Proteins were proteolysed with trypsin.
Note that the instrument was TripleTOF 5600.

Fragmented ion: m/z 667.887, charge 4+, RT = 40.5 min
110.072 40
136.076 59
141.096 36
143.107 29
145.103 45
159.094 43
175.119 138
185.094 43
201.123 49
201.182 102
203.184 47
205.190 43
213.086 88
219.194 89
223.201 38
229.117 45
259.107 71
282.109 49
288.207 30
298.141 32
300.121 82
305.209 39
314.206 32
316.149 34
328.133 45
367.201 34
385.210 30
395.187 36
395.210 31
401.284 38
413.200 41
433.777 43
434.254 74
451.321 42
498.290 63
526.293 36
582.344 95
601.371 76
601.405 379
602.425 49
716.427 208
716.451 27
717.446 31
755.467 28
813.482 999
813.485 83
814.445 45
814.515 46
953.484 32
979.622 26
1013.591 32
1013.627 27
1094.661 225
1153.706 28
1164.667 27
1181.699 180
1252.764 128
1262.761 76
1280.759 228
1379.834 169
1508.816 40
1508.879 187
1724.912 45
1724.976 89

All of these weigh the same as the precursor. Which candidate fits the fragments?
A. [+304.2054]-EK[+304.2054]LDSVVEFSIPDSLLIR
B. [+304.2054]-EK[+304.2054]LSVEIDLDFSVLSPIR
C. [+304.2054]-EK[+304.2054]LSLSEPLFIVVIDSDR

Option A: [+304.2054]-EK[+304.2054]LDSVVEFSIPDSLLIR. Ion matches (b and y): 15 for A, 5 for B and 4 for C.

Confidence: near certain
Identified fragments:
y7 813.482
y5 601.405
b6 1280.759
b4 1094.661
y6 716.427
b8 1508.879
b5 1181.699
b7 1379.834
y1 175.119
a6 1252.764
b5-H2O++ 582.344
b10-H2O 1724.976
int PD 213.086
int PDS 300.121
b6-H2O 1262.761
b1 434.254
y9-H2O++ 498.290
int PDS-H2O 282.109
int SI 201.123
int LD 229.117
b2++ 433.777
int PD-CO 185.094
int SIPD 413.200
y3 401.284
int LDS 316.149
int LDS-H2O 298.141
int SLL 314.206
y9 1013.591
y2 288.207
a5 1153.706
b5-NH3 1164.667
b3 979.622